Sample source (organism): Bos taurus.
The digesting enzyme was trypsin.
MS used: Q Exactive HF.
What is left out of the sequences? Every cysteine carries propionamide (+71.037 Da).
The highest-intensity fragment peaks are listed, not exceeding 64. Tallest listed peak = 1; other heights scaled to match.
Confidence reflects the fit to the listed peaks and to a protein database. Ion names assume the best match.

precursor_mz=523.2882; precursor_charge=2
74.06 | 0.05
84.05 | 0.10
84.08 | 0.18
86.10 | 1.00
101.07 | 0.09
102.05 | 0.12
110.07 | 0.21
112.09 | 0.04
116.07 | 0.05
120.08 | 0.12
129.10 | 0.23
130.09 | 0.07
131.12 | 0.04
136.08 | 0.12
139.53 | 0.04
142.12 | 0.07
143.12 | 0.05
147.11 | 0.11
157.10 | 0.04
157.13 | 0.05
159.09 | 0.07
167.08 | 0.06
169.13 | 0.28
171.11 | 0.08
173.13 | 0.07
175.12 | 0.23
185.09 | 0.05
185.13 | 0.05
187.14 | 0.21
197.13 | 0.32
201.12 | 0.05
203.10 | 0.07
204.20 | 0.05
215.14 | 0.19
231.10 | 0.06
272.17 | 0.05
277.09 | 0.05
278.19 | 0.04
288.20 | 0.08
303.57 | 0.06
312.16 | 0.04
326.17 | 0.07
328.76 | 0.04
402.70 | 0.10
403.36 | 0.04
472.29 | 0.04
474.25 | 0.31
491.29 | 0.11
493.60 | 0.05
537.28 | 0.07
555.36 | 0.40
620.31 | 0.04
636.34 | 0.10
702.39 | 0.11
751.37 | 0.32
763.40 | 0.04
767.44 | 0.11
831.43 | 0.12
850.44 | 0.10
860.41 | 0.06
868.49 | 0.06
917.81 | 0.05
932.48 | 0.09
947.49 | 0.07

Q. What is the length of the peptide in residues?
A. Residues: 9.

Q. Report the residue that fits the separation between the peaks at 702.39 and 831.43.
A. Measured gap 129.04 versus residue mass 129.04: a match to glutamate (E).

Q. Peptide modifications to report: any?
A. Yes (oxidation on M4).

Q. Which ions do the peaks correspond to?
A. y1 (175.12) | y2 (288.20) | y5 (555.36) | y5++ (278.19) | y6 (702.39) | y7 (831.43) | y8 (932.48) | b2 (215.14) | y7-CH4SO (767.44) | y8-CH4SO (868.49) | b2-H2O (197.13) | b3-H2O (326.17) | a2 (187.14) | precursor-CH4SO++ (491.29) | Imm-T (74.06) | Imm-E-H2O (84.05) | Imm-L/I (86.10) | Imm-E (102.05) | Imm-R-NH3 (112.09)

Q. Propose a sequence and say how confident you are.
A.
1. ITEM(+15.99)PGIIR (99%)

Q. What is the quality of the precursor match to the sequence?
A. Compared with the calculated m/z (523.2892), the error amounts to -1.8 ppm.

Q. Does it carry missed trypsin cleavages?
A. Missed sites: 0.

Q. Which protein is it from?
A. DnaJ heat shock protein family (Hsp40) member C13 (DNAJC13, A0AAA9SZH0), residues 1553 to 1561.